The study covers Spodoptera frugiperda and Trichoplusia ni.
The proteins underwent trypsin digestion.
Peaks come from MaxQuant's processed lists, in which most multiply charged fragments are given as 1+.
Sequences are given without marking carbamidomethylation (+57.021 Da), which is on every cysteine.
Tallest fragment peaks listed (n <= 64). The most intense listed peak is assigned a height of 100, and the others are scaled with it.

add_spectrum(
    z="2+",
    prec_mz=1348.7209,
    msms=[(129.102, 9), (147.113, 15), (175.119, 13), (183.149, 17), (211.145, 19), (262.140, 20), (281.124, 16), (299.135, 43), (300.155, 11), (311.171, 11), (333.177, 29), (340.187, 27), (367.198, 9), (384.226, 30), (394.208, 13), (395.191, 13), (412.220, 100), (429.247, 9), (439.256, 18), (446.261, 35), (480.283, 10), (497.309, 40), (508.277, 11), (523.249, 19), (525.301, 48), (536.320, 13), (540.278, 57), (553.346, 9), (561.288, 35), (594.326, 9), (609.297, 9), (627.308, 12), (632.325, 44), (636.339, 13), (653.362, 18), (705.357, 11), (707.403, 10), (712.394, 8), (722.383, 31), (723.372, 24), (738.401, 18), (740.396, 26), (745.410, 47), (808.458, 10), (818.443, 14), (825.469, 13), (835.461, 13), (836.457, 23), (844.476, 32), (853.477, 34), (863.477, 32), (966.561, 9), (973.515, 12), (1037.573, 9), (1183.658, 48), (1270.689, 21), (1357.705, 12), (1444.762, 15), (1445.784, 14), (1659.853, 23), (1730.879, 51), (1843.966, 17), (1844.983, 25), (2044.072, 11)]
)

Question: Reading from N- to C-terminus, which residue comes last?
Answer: Lysine, K.

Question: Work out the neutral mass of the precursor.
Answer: It comes to 2695.427 Da, via (m/z − 1.00728) × 2.

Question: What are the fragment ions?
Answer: {"147.113": "y1 +K", "262.140": "y2 +D", "333.177": "y3 +A", "446.261": "y4 +L", "561.288": "y5 +D", "632.325": "y6 +A", "745.410": "y7 +L", "844.476": "y8 +V", "973.515": "y9 +E", "1183.658": "y11 +PL", "1270.689": "y12 +S", "1444.762": "y14 +SS", "1659.853": "y16 +SQ", "1730.879": "y17 +A", "1843.966": "y18 +I", "2044.072": "y20 +SI", "211.145": "b2 +LP", "412.220": "b4 +SN", "525.301": "b5 +I", "653.362": "b6 +Q", "740.396": "b7 +S", "853.477": "b8 +I", "966.561": "b9 +I", "129.102": "y1-H2O", "394.208": "b4-H2O", "395.191": "b4-NH3", "508.277": "b5-NH3", "636.339": "b6-NH3", "722.383": "b7-H2O", "723.372": "b7-NH3", "835.461": "b8-H2O", "836.457": "b8-NH3", "183.149": "a2", "384.226": "a4", "497.309": "a5", "712.394": "a7", "281.124": "int(PSN-H2O)", "299.135": "int(PSN)", "300.155": "int(LAD)", "340.187": "int(PLE)", "439.256": "int(PLEV)", "540.278": "int(PSNIQ)", "627.308": "int(PSNIQS)", "1844.983": "y18 iso1"}

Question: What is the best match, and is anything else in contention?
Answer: {"LPSNIQSIIASQSSSPLEVLADLADK": "99%"}

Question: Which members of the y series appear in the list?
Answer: y1, y2, y3, y4, y5, y6, y7, y8, y9, y11, y12, y14, y16, y17, y18 and y20.

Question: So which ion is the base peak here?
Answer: What appears at m/z 412.220 is b4, namely the first 4 residues (LPSN), charge 1+.

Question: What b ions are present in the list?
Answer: b2, b4, b5, b6, b7, b8 and b9.

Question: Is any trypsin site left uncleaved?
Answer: No missed sites.